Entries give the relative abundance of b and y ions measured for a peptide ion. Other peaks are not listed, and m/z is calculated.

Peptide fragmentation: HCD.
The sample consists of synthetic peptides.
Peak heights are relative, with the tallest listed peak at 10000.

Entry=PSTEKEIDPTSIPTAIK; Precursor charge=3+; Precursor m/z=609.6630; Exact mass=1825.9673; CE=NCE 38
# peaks
147.113:4678 = y(1)
185.092:3884 = b(2)
260.197:2084 = y(2)
286.140:2006 = b(3)
331.234:1318 = y(3)
415.182:1376 = b(4)
432.282:641 = y(4)
450.719:624 = b(8)^2
464.279:1042 = y(9)^2
529.334:10000 = y(5)
543.277:1146 = b(5)
549.769:453 = b(10)^2
642.419:815 = y(6)
672.320:1256 = b(6)
729.451:2666 = y(7)
785.404:814 = b(7)
830.498:1788 = y(8)
900.431:1639 = b(8)
927.551:1815 = y(9)

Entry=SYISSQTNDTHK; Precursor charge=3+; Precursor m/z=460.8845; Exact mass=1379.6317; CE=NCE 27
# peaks
147.113:1177 = y(1)
251.103:6733 = b(2)
284.172:1108 = y(2)
364.187:762 = b(3)
385.219:1450 = y(3)
422.201:1382 = y(7)^2
451.219:282 = b(4)
465.717:4839 = y(8)^2
509.233:10000 = y(9)^2
565.775:6782 = y(10)^2
614.289:2681 = y(5)
647.307:371 = y(11)^2
715.337:5923 = y(6)
843.396:1100 = y(7)
930.428:3787 = y(8)
1017.460:3838 = y(9)

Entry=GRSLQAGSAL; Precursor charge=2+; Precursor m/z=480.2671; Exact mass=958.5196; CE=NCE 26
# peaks
132.102:6338 = y(1)
203.139:5771 = y(2)
214.130:263 = b(2)
271.656:123 = b(5)^2
290.171:617 = y(3)
301.162:140 = b(3)
307.174:386 = b(6)^2
335.685:589 = b(7)^2
347.193:520 = y(4)
379.201:2725 = b(8)^2
414.246:1010 = b(4)
414.720:2686 = b(9)^2
418.230:814 = y(5)
542.305:4453 = b(5)
546.288:336 = y(6)
613.342:3384 = b(6)
670.363:3228 = b(7)
757.395:8076 = b(8)
828.432:10000 = b(9)

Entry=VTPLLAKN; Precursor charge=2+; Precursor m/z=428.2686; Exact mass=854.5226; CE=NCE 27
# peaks
133.061:423 = y(1)
201.123:2756 = b(2)
261.156:748 = y(2)
279.684:51 = y(5)^2
298.176:37 = b(3)
328.211:10000 = y(6)^2
332.193:1036 = y(3)
378.734:490 = y(7)^2
445.277:2725 = y(4)
558.361:1285 = y(5)
655.414:4441 = y(6)
756.461:187 = y(7)

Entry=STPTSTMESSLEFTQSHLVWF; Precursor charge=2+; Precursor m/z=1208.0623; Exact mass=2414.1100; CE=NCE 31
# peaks
189.087:3049 = b(2)
286.140:5874 = b(3)
352.166:7715 = y(2)
387.187:10000 = b(4)
701.377:3994 = y(5)
1164.584:4358 = y(9)
1293.626:4492 = y(10)
1406.710:2959 = y(11)
1493.742:3499 = y(12)
1580.774:5947 = y(13)
1709.817:4470 = y(14)
1840.857:3411 = y(15)
1941.905:2422 = y(16)

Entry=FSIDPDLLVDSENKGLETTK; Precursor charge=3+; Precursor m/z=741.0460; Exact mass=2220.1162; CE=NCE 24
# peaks
147.113:226 = y(1)
235.108:3640 = b(2)
248.160:155 = y(2)
348.192:161 = b(3)
349.208:290 = y(3)
463.219:2106 = b(4)
478.251:193 = y(4)
553.788:274 = y(10)^2
611.302:133 = y(11)^2
648.356:246 = y(6)
660.836:291 = y(12)^2
717.378:570 = y(13)^2
773.920:607 = y(14)^2
831.433:301 = y(15)^2
879.960:10000 = y(16)^2
937.473:6587 = y(17)^2
994.015:5566 = y(18)^2
1037.531:2455 = y(19)^2
1038.013:3103 = b(19)^2
1106.569:197 = y(10)
1221.596:388 = y(11)
1320.664:188 = y(12)

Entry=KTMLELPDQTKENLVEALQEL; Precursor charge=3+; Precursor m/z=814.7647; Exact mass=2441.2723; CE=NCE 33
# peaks
132.102:7053 = y(1)
230.150:1229 = b(2)
389.203:2165 = y(3)
474.274:1408 = b(4)
603.317:4076 = b(5)
716.401:10000 = b(6)
764.887:2808 = b(13)^2
815.420:7132 = y(14)^2
821.429:5088 = b(14)^2
870.964:2971 = b(15)^2
914.519:1825 = y(8)
928.481:6310 = b(8)
935.485:3481 = b(16)^2
971.004:3204 = b(17)^2
985.010:1952 = y(17)^2
1056.539:1483 = b(9)
1157.587:2165 = b(10)
1157.596:2165 = y(20)^2

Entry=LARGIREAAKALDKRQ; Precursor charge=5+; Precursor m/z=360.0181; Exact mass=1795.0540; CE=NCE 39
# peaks
147.076:875 = y(1)
185.128:583 = b(2)
216.140:381 = y(3)^2
266.164:162 = b(7)^3
273.653:489 = y(4)^2
303.178:2512 = y(2)
313.523:69 = b(9)^3
330.195:839 = y(5)^2
334.222:1709 = b(6)^2
341.230:411 = b(3)
365.714:385 = y(6)^2
379.900:208 = b(11)^3
398.251:1141 = b(4)
398.743:2437 = b(7)^2
429.761:135 = y(7)^2
431.272:10000 = y(3)
434.262:1005 = b(8)^2
465.280:133 = y(8)^2
469.780:628 = b(9)^2
511.335:330 = b(5)
533.828:1203 = b(10)^2
546.299:5430 = y(4)
569.346:186 = b(11)^2
643.370:86 = y(11)^2
659.383:1136 = y(5)
683.402:107 = b(13)^2
730.421:903 = y(6)
796.479:115 = b(7)
858.516:118 = y(7)
867.516:225 = b(8)
938.553:108 = b(9)

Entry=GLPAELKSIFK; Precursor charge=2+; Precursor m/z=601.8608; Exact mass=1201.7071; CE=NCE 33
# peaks
147.113:583 = y(1)
171.113:273 = b(2)
268.166:132 = b(3)
294.181:532 = y(2)
339.203:41 = b(4)
407.265:89 = y(3)
432.763:96 = y(7)^2
468.282:471 = y(8)^2
494.297:540 = y(4)
516.808:10000 = y(9)^2
573.350:88 = y(10)^2
581.329:24 = b(6)
622.392:504 = y(5)
735.476:640 = y(6)
796.456:47 = b(8)
864.519:1340 = y(7)
909.540:33 = b(9)
935.556:1300 = y(8)
1032.609:1604 = y(9)

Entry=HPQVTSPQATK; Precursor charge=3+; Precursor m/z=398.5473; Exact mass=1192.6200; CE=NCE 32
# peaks
147.113:4114 = y(1)
182.092:1071 = b(3)^2
235.119:10000 = b(2)
248.160:1575 = y(2)
272.658:5527 = y(5)^2
282.150:1594 = b(5)^2
319.198:4148 = y(3)
363.178:6006 = b(3)
416.232:650 = y(8)^2
447.256:1896 = y(4)
462.246:3354 = b(4)
544.309:8062 = y(5)
563.294:871 = b(5)
631.341:2440 = y(6)
650.326:745 = b(6)
732.389:720 = y(7)

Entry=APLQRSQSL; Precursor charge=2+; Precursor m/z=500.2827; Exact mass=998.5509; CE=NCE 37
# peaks
132.102:1014 = y(1)
169.097:2427 = b(2)
219.134:1395 = y(2)
282.181:169 = b(3)
327.190:77 = b(6)^2
347.193:238 = y(3)
391.219:143 = b(7)^2
464.764:1327 = y(8)^2
566.341:262 = b(5)
590.326:1632 = y(5)
653.373:293 = b(6)
718.384:8330 = y(6)
781.432:478 = b(7)
831.468:10000 = y(7)
868.464:199 = b(8)
928.521:1764 = y(8)

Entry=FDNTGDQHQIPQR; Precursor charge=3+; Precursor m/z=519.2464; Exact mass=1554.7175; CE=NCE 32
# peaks
175.119:1506 = y(1)
263.103:2568 = b(2)
377.146:410 = b(3)
389.720:997 = y(6)^2
400.230:10000 = y(3)
453.749:403 = y(7)^2
511.262:263 = y(8)^2
513.314:2556 = y(4)
539.773:2441 = y(9)^2
590.297:2305 = y(10)^2
641.373:3340 = y(5)
647.318:3989 = y(11)^2
704.832:4001 = y(12)^2
778.432:2012 = y(6)
906.490:413 = y(7)
1078.539:461 = y(9)

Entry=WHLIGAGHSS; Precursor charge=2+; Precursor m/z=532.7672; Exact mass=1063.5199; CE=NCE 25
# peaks
106.050:68 = y(1)
193.082:629 = y(2)
324.146:10000 = b(2)
330.141:504 = y(3)
387.162:547 = y(4)
436.730:3218 = b(8)^2
437.230:5396 = b(3)
439.728:4546 = y(9)^2
458.199:314 = y(5)
480.246:3225 = b(9)^2
550.314:1378 = b(4)
607.335:188 = b(5)
628.305:3323 = y(7)
678.372:324 = b(6)
735.394:598 = b(7)
741.389:6504 = y(8)
872.453:283 = b(8)
878.448:348 = y(9)

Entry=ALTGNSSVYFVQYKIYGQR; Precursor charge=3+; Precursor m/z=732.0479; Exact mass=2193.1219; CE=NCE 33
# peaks
175.119:3843 = y(1)
185.128:7168 = b(2)
286.176:1168 = b(3)
360.199:3247 = y(3)
457.241:468 = b(5)
523.262:7061 = y(4)
577.819:1808 = y(9)^2
636.346:7236 = y(5)
651.354:2793 = y(10)^2
732.885:10000 = y(11)^2
764.441:5806 = y(6)
782.420:1931 = y(12)^2
825.936:2412 = y(13)^2
869.452:1873 = y(14)^2
917.972:1031 = b(16)^2
926.473:1320 = y(15)^2
927.505:7480 = y(7)
946.483:1498 = b(17)^2
954.984:1113 = y(16)^2
1005.508:2749 = y(17)^2
1010.512:697 = b(18)^2
1055.563:9380 = y(8)
1154.632:5620 = y(9)
1301.700:4980 = y(10)
1464.763:5068 = y(11)
1650.864:557 = y(13)